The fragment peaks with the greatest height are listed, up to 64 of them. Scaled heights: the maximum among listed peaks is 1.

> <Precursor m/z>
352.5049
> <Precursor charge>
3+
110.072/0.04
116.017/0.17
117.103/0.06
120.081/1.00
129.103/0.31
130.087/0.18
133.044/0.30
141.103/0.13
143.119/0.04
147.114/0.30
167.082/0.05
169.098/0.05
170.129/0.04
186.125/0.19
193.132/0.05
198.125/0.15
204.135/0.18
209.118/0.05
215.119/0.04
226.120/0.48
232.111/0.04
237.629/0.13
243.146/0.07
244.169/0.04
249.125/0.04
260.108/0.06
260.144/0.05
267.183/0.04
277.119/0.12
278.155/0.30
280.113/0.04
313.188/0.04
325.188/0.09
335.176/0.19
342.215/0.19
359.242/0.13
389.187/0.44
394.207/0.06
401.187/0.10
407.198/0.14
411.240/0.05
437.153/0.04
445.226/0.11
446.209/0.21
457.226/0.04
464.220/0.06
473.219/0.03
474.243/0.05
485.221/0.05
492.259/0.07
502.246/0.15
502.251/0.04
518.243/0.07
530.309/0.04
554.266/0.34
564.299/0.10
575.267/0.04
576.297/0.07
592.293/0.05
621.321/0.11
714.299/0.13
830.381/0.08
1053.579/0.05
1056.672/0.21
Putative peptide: (+57.02)-GKVC(+57.02)FEMK (60%) / GK(+57.02)VC(+57.02)FEMK (10%)
Too few site-determining ions to place the modification firmly.
Measured neutral mass: 1054.493 Da
Annotated peaks for the first candidate: imm F 120.081, b2-NH3 226.120, y3-H2O 389.187, y4 554.266, y1-H2O 129.103, y2 278.155, imm C(cam) 133.044, y1 147.114, b3 342.215, y1-NH3 130.087, b4 502.246, y3 407.198, y5 714.299, int FE 277.119, b3-NH3 325.188, b2 243.146, int VC(+57.02) 260.108, y2-H2O 260.144, b4-NH3 485.221, int FE-CO 249.125, int C(+57.02)FE 437.153, int VC(+57.02)-CO 232.111

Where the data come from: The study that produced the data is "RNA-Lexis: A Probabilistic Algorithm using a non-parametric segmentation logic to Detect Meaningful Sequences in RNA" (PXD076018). The biological material was derived from Homo sapiens. The sample was digested using trypsin. Run on Orbitrap Exploris 480. Fragment peaks have been charge-reduced to 1+ wherever their charge could be determined.